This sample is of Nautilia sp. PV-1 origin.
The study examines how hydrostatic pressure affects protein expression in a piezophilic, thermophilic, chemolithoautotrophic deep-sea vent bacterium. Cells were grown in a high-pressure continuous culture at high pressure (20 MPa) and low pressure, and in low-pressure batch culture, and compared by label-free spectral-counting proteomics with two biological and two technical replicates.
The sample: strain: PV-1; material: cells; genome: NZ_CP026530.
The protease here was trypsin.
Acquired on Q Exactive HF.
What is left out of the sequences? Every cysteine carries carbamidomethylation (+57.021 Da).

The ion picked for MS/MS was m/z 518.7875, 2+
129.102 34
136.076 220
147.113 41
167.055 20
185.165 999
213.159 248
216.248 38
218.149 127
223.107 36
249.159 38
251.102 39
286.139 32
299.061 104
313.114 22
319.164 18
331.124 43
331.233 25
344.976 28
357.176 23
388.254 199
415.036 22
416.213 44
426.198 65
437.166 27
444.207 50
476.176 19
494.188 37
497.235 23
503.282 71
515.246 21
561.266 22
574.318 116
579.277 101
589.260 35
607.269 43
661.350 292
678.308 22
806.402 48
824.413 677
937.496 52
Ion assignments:
185.165  a_2
824.413  y_8
661.350  y_7
213.159  b_2
136.076  immonium Y
388.254  y_4
218.149  y_2
574.318  y_6
503.282  y_5
937.496  y_9
806.402  y_8-H2O
331.124  internal SADG
147.113  y_1
251.102  internal YS
223.107  internal YS-CO
129.102  y_1-H2O
286.139  internal DGI
437.166  internal YSAD
331.233  y_3
357.176  internal ADGI
Peptide candidates:
1. VIYSADGIAK (99%)
Monoisotopic mass: 1035.5601 Da
Mass error: +0.4 ppm
Share of listed intensity explained: 81%
Bonds covered: 9 of 9
Order not fixed by the main ion series: none